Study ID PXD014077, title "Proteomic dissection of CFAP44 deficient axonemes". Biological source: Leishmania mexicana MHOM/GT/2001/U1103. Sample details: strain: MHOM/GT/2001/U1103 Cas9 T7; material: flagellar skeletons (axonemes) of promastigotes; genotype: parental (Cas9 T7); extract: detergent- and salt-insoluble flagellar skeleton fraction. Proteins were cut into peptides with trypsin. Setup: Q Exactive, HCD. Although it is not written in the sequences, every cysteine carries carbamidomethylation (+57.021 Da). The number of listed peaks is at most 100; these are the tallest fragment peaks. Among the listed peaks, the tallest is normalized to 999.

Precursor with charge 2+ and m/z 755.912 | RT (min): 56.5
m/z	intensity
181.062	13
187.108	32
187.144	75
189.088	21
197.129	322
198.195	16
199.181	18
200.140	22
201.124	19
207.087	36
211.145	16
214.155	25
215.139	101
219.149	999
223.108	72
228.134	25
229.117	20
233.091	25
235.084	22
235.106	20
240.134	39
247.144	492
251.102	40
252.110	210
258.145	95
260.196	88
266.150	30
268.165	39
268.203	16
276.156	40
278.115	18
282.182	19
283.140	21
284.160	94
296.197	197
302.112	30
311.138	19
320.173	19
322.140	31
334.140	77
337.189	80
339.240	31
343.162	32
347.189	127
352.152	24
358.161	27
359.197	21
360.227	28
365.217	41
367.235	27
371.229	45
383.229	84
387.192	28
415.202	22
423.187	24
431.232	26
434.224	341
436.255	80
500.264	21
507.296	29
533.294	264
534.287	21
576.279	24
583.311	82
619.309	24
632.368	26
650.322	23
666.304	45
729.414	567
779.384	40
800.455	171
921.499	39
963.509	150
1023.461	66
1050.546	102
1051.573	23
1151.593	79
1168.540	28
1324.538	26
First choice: FVLTSYAPVVSAEK [99%]
Calculated monoisotopic mass: 1509.8079 Da
Bonds covered: 11 of 13
Termini: one end was not made by the enzyme
Order not shown by the fragments: F1-V2, E13-K14
Marked peaks: [(276.16, "y2"), (347.19, "y3"), (434.22, "y4"), (533.29, "y5"), (632.37, "y6"), (729.41, "y7"), (800.46, "y8"), (963.51, "y9"), (1050.55, "y10"), (1151.59, "y11"), (247.14, "b2"), (360.23, "b3"), (258.15, "y2-H2O"), (219.15, "a2"), (187.11, "internal VS"), (187.14, "internal LT-CO"), (189.09, "internal TS"), (197.13, "internal PV"), (215.14, "internal LT"), (223.11, "internal SY-CO"), (233.09, "internal SY-H2O"), (235.11, "internal YA"), (251.10, "internal SY"), (268.17, "internal APV"), (296.20, "internal PVV"), (322.14, "internal SYA"), (334.14, "internal TSY-H2O"), (352.15, "internal TSY"), (367.24, "internal APVV"), (383.23, "internal PVVS"), (423.19, "internal TSYA"), (431.23, "internal YAPV"), (583.31, "internal PVVSAE")]